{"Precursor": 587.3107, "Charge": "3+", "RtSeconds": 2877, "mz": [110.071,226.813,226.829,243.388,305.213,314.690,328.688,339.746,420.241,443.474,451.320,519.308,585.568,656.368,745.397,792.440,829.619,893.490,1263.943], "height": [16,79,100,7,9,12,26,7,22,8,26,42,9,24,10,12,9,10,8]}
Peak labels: 110.071 -> imm(H); 305.213 -> whole tag; 328.688 -> b3^2+; 420.241 -> b1; 451.320 -> y1; 519.308 -> b2; 656.368 -> b3; 792.440 -> y4-CH4SO; 893.490 -> y5-CH4SO
Proposed peptide: [TMTpro]-DVHFTM[Oxidation]EEK[TMTpro]
Posterior probability: 0.98
Elemental formula: C65[13C]14H124N14[15N]4O24S
Theoretical neutral mass: 1758.9108 Da
Mass error: -0.3 ppm
Explained intensity: 43%
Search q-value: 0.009
Species: Bdellovibrio bacteriovorus

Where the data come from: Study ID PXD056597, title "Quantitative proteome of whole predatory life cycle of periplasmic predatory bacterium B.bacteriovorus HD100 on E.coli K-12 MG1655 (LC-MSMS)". The sample derives from Bdellovibrio bacteriovorus HD100. Experimental condition: strain: HD100 and K-12 MG1655; material: cell pellet; genotype: wild type; medium: Ca/HEPES buffer. The peptides result from digestion with trypsin. The mass spectrometer was Orbitrap Fusion Lumos.